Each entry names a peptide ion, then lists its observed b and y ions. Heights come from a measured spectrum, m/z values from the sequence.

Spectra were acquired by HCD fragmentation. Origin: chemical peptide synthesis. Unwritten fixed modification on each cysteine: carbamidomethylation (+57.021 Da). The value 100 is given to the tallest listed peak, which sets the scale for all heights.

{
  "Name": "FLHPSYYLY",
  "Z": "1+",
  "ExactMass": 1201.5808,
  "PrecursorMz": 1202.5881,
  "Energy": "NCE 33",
  "peaks": {"1021.514": [9, "b8"],"942.436": [10, "y7"],"908.430": [18, "b7"],"805.377": [24, "y6"],"745.367": [9, "b6"],"582.303": [6, "b5"],"495.271": [3, "b4"],"398.219": [100, "b3"],"295.165": [4, "y2"]}
}

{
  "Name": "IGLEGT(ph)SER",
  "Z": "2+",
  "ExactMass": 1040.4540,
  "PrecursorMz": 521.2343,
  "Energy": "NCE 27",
  "peaks": {"928.377": [100, "y8"],"871.356": [27, "y7"],"758.272": [45, "y6"],"629.229": [45, "y5"],"572.208": [2, "y4"],"464.692": [11, "y8++"],"436.181": [46, "y7++"],"413.239": [15, "b4"],"391.194": [16, "y3"],"379.639": [4, "y6++"],"304.162": [3, "y2"],"284.197": [19, "b3"],"175.119": [6, "y1"],"171.113": [32, "b2"]}
}

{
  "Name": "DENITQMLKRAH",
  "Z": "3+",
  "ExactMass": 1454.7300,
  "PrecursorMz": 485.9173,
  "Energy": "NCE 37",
  "peaks": {"984.541": [17, "y8"],"883.493": [12, "y7"],"755.435": [28, "y6"],"624.394": [22, "y5"],"606.338": [9, "y10++"],"549.316": [9, "y9++"],"511.310": [18, "y4"],"492.774": [37, "y8++"],"442.250": [9, "y7++"],"383.215": [13, "y3"],"378.221": [8, "y6++"],"359.120": [9, "b3"],"312.701": [3, "y5++"],"245.077": [26, "b2"],"227.114": [6, "y2"],"156.077": [100, "y1"]}
}

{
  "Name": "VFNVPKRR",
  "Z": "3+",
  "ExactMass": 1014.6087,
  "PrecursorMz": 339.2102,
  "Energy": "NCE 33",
  "peaks": {"655.436": [6, "y5"],"556.368": [52, "y4"],"458.777": [88, "y7++"],"385.243": [41, "y6++"],"328.222": [11, "y5++"],"278.688": [46, "y4++"],"247.144": [4, "b2"],"175.119": [100, "y1"]}
}

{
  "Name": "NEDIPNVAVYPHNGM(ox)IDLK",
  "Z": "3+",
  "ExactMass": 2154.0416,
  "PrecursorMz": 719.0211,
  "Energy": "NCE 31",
  "peaks": {"1373.688": [6, "y12"],"1302.651": [7, "y11"],"1203.583": [16, "y10"],"1040.519": [40, "y9"],"956.485": [3, "y17++"],"943.467": [7, "y8"],"898.972": [3, "y16++"],"842.430": [41, "y15++"],"806.408": [6, "y7"],"793.903": [4, "y14++"],"736.882": [5, "y13++"],"692.365": [4, "y6"],"687.348": [7, "y12++"],"651.829": [2, "y11++"],"602.295": [7, "y10++"],"520.763": [10, "y9++"],"472.204": [7, "b4"],"375.224": [4, "y3"],"359.120": [100, "b3"],"318.175": [2, "y5++"],"260.197": [20, "y2"],"244.093": [79, "b2"],"147.113": [7, "y1"]}
}